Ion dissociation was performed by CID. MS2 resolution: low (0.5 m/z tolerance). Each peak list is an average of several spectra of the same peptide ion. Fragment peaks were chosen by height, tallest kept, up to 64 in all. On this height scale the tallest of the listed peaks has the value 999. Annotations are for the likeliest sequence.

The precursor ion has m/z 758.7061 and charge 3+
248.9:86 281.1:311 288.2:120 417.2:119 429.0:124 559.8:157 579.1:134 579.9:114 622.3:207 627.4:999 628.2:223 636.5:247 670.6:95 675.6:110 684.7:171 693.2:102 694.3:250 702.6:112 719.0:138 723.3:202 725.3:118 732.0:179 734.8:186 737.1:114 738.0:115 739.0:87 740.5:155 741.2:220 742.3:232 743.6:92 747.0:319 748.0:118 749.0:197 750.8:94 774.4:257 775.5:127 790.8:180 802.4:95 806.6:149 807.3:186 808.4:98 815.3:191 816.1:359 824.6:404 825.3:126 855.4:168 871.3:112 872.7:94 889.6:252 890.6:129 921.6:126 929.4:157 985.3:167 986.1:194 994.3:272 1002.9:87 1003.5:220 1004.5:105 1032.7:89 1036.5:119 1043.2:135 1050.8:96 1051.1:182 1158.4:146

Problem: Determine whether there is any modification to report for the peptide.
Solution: No, none.

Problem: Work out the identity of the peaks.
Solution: y2 288.2, y3 417.2, y5 627.4, y6 774.4, y7 889.6, y8 1003.5, y12++ 702.6, b7 742.3, b8 871.3, b11 1158.4, b12++ 636.5, b14++ 750.8, b15++ 824.6, b17++ 929.4, b19++ 1050.8, y6 M+1 775.5, y7 M+1 890.6, y8 M+1 1004.5

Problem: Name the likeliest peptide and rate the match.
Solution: SFHEAGIETADLNDFPLELR
P(correct): 99%

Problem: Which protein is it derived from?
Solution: Actin-interacting protein 3 homolog (fat1, O13735), residues 113 to 132.